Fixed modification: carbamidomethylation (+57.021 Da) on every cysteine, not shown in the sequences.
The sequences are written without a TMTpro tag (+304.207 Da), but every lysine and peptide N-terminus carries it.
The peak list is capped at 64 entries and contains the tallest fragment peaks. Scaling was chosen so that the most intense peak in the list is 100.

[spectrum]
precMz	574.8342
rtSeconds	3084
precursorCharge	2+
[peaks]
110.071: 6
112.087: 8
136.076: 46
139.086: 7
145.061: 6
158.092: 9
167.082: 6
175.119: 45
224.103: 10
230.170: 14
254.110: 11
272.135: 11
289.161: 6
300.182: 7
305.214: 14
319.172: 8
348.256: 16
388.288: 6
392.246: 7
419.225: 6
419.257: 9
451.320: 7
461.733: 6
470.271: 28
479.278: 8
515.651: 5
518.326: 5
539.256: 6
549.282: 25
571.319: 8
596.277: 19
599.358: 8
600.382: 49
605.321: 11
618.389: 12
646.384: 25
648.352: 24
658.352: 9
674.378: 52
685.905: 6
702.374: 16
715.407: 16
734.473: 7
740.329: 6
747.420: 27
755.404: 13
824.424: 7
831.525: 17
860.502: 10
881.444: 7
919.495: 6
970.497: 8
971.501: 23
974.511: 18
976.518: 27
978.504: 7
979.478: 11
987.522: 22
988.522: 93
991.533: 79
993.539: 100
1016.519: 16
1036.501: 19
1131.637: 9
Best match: EDVVLNR
Match confidence: near certain
Other contenders: -
Modified residues: only the fixed ones | Bond coverage: 6 of 6 | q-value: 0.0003 | Protein match: Protein-tyrosine kinase 2-beta (Ptk2b, P70600) | Organism: Rattus norvegicus | Observed mass: 1147.654 Da | Stretches of unproven order: none
What each peak is:
Imm-R-NH3 112.087
y1-NH3 158.092
y1 175.119
y2-NH3 272.135
y2 289.161
intact tag 305.214
b2 549.282
y5 600.382
b3 648.352
y6 715.407
b4 747.420
b5 860.502

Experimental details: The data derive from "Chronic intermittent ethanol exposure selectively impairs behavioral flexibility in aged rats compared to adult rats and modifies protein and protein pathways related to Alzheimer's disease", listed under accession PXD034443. The sample was prepared from Rattus norvegicus. Sample details: material: hippocampus; time: aged (70 weeks old at start); extract: phosphopeptide enrichment; tmt mix: ethanol gavage and water gavage rats; fraction: 5. Digestion enzyme: trypsin. The peptides were measured on Q Exactive HF.